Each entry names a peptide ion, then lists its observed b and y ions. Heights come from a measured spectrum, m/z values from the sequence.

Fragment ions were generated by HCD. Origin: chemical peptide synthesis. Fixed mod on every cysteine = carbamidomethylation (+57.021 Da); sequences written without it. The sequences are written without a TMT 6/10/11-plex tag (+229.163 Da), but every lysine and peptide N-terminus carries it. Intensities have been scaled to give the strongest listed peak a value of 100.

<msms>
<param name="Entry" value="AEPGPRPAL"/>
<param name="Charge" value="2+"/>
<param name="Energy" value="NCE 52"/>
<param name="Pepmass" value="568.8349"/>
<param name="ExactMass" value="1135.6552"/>
<mz_values>430.2499 301.2073 584.3242 300.1918 707.4199 527.3027 203.1390 132.1019 553.3456 419.2426 610.3671 681.3769</mz_values>
<intensity_values>100 70 42 41 22 17 10 4 4 3 3 2</intensity_values>
<ann>"b2+" "b1+" "b4+" "y3+" "y7+" "b3+" "y2+" "y1+" "y5+" "b6++" "y6+" "b5+"</ann>
</msms>

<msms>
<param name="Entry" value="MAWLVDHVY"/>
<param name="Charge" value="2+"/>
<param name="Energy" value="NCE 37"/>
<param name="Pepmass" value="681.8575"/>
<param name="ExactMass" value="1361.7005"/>
<mz_values>945.5065 731.4112 618.3271 541.7864 830.4796 432.2478 361.2107 418.2085 591.3206 182.0812 281.1496 533.2354 1082.5654</mz_values>
<intensity_values>100 40 31 24 19 14 6 3 3 2 2 1 1</intensity_values>
<ann>"b6+" "b4+" "b3+" "b7++" "b5+" "b2+" "b1+" "y3+" "b8++" "y1+" "y2+" "y4+" "b7+"</ann>
</msms>

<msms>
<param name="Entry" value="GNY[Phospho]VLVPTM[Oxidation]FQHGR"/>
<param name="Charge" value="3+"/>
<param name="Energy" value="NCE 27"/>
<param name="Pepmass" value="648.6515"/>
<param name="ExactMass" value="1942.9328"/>
<mz_values>495.2347 856.4167 955.4852 989.4622 743.3327 544.7689 644.2643 232.1404 369.1993 396.1845 892.4094 446.7083 497.2579 791.3617 1088.5305 175.1190</mz_values>
<intensity_values>100 41 41 36 27 11 6 4 4 3 3 2 2 2 2 1</intensity_values>
<ann>"y8++" "b5+" "b6+" "y8+" "b4+" "y9++" "b3+" "y2+" "y3+" "y6++" "y7+" "y7++" "y4+" "y6+" "y9+" "y1+"</ann>
</msms>

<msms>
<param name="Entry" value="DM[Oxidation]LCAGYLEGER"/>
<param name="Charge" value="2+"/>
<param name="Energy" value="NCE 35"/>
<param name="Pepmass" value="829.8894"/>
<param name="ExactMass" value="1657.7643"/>
<mz_values>345.1971 175.1190 361.1830 894.4316 1054.4623 823.3945 1167.5463 893.4058 490.2256 492.2325 1056.4691 603.3097 765.3473 766.3730 605.3166 836.3844 304.1616 1169.5532 1298.5958 1314.5817</mz_values>
<intensity_values>100 95 92 28 25 21 19 16 11 11 11 9 8 7 4 4 3 3 3 2</intensity_values>
<ann>"b1+" "y1+" "y3+" "y8+" "y9+" "y7+" "y10+" "b6+" "y4+" "b2+" "b7+" "y5+" "b4+" "y6+" "b3+" "b5+" "y2+" "b8+" "b9+" "y11+"</ann>
</msms>

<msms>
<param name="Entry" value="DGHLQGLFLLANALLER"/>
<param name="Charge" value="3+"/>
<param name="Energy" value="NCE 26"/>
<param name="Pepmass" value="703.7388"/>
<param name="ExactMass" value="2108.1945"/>
<mz_values>549.3007 419.2245 475.7665 786.4468 899.5309 605.8427 1159.6833 1012.6149 390.7137 715.4097 539.2775 652.3616 1329.7889 662.3848 270.1424 530.3297 601.3668 790.4434 950.5257 697.9033 326.6844 417.2456 175.1190 780.4202 837.4417 1097.5941 1272.7675 754.9248 304.1616 1210.6782 1457.8475 345.1971 402.2186 450.2691 846.9854</mz_values>
<intensity_values>100 99 93 69 65 53 45 44 38 32 23 19 18 16 9 9 9 9 9 8 7 7 6 6 5 5 5 4 3 3 2 1 1 1 1</intensity_values>
<ann>"b8++" "b6++" "b7++" "y7+" "y8+" "b9++" "y10+" "y9+" "b5++" "y6+" "b3+" "b4+" "y12+" "b10++" "b3++" "y4+" "y5+" "b13++" "b7+" "b11++" "b4++" "y3+" "y1+" "b5+" "b6+" "b8+" "y11+" "b12++" "y2+" "b9+" "y13+" "b1+" "b2+" "y8++" "b14++"</ann>
</msms>

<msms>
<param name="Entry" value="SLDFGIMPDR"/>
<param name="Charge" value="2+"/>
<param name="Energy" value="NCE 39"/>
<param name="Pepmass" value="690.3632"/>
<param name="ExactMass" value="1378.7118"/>
<mz_values>175.1190 749.4031 545.3132 835.4131 317.2022 387.1987 862.4872 692.3817 430.2863 518.2391 688.3447 993.5276 631.3232 1063.5240 950.4400 290.1459</mz_values>
<intensity_values>100 89 68 54 29 23 22 17 11 11 9 6 4 4 3 2</intensity_values>
<ann>"y1+" "b5+" "b3+" "y7+" "b1+" "y3+" "b6+" "b4+" "b2+" "y4+" "y6+" "b7+" "y5+" "y9+" "y8+" "y2+"</ann>
</msms>

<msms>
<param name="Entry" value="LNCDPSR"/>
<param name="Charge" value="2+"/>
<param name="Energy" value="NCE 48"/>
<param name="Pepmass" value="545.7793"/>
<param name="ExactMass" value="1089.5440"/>
<mz_values>359.2037 175.1190 732.3548 343.2543 457.2972 617.3278 262.1510</mz_values>
<intensity_values>100 73 23 20 14 6 5</intensity_values>
<ann>"y3+" "y1+" "b4+" "b1+" "b2+" "b3+" "y2+"</ann>
</msms>

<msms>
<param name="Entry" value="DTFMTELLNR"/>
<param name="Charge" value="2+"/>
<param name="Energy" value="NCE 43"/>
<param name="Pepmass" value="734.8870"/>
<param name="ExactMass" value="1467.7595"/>
<mz_values>345.1971 175.1190 593.3132 446.2448 724.3537 954.4440 515.3300 825.4014 289.1619 1124.5769 402.2459 745.4203 1023.5292 1067.5281 644.3726 876.4608 1294.6550</mz_values>
<intensity_values>100 75 44 30 30 30 29 18 15 14 9 6 6 6 5 5 3</intensity_values>
<ann>"b1+" "y1+" "b3+" "b2+" "b4+" "b6+" "y4+" "b5+" "y2+" "y9+" "y3+" "y6+" "y8+" "b7+" "y5+" "y7+" "b9+"</ann>
</msms>

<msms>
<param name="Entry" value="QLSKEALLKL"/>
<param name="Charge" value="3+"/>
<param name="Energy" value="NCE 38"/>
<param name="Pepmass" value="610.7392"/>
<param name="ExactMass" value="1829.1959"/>
<mz_values>558.3448 522.8263 614.8869 358.2288 736.9944 680.4524 671.4290 602.4438 489.3598 786.5651 471.3128 458.3050 715.5280 915.6076 636.9364 1115.6825 1044.6454 1228.7666 132.1019 1341.8506</mz_values>
<intensity_values>100 87 86 84 83 71 66 57 51 36 30 26 25 17 16 8 7 7 6 5</intensity_values>
<ann>"b3+" "b5++" "b7++" "b1+" "y9++" "y8++" "b8++" "y3+" "y2+" "y5+" "b2+" "b4++" "y4+" "y6+" "y7++" "b6+" "b5+" "b7+" "y1+" "b8+"</ann>
</msms>

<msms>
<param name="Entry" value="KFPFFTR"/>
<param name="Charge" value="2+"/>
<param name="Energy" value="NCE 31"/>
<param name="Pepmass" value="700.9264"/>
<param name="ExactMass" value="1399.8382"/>
<mz_values>175.1190 1226.7338 587.4281 667.3562 814.4246 734.4965 613.8705 563.3467 1125.6862 489.8125 276.1666 978.6177 423.2350</mz_values>
<intensity_values>100 68 61 51 51 42 30 28 18 17 13 12 11</intensity_values>
<ann>"y1+" "b6+" "b1+" "y5+" "y6+" "b2+" "b6++" "b5++" "b5+" "b4++" "y2+" "b4+" "y3+"</ann>
</msms>

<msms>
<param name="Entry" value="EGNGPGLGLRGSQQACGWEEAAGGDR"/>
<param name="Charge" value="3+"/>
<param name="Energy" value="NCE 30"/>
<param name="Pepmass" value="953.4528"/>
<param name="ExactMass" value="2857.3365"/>
<mz_values>1342.6196 175.1190 1157.0476 1250.5728 1092.5264 546.2631 1192.5662 359.2128 1165.0405 675.3057 1136.5298 1228.0847 854.4570 790.9208 826.4393 1028.0050 1047.4490 906.4547 1207.4796 530.2772 590.8354 587.2986 726.8915 804.3483 1278.5167 934.9654 911.4784 404.1888 475.2259 1222.0620 741.3729 1002.9507 1024.5625 1678.6874 1256.5955 1406.5753 990.4276 1580.8342 619.3462 1285.1062 416.2343 662.8622 974.4399 347.1674</mz_values>
<intensity_values>100 77 67 64 48 37 31 30 29 26 25 25 24 23 23 23 23 20 19 17 17 16 16 14 14 13 12 11 11 11 9 9 9 9 8 8 7 7 6 6 5 5 5 4</intensity_values>
<ann>"b25++" "y1+" "b20++" "y25++" "b19++" "y6+" "b21++" "b1+" "y23++" "y7+" "y22++" "b22++" "b7+" "b14++" "b15++" "b18++" "y10+" "b16++" "y11+" "b3+" "b10++" "b4+" "b13++" "y8+" "y12+" "b17++" "b8+" "y4+" "y5+" "y24++" "b6+" "y19++" "b9+" "y16+" "b23++" "y13+" "y9+" "b14+" "b11++" "b24++" "b2+" "b12++" "y18++" "y3+"</ann>
</msms>

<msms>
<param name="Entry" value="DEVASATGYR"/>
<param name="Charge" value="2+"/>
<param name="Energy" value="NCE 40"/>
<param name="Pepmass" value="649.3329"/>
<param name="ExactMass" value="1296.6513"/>
<mz_values>175.1190 345.1971 474.2397 573.3082 644.3453 731.3773 953.4687 824.4261 725.3577 802.4144 395.2037 654.3206 960.4836 338.1823 903.4621 496.2514 567.2885</mz_values>
<intensity_values>100 66 58 33 32 27 25 17 15 14 12 10 10 8 7 6 6</intensity_values>
<ann>"y1+" "b1+" "b2+" "b3+" "b4+" "b5+" "y9+" "y8+" "y7+" "b6+" "y3+" "y6+" "b8+" "y2+" "b7+" "y4+" "y5+"</ann>
</msms>